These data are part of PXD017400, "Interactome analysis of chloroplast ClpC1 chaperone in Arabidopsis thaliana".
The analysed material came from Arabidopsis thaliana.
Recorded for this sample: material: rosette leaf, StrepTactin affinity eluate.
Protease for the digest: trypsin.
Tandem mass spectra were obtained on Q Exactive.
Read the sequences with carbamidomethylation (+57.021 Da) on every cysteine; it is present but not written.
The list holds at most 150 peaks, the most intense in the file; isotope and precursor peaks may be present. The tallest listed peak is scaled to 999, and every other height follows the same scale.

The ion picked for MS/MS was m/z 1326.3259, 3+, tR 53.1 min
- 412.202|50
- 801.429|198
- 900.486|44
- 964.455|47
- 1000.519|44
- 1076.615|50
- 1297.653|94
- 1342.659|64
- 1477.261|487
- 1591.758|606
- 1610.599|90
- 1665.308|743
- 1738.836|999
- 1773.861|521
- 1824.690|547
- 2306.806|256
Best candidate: SGLATAFFNDGNTSLARPLAELMQEANQEVPEWLTR (tentative)
Neutral mass: 3975.956 Da
Interpreted peaks:
801.43	y_6
900.49	y_7
1342.66	y_11
1297.65	y_22^2
1477.26	y_26^2
1591.76	y_28^2
1665.31	y_29^2
1738.84	y_30^2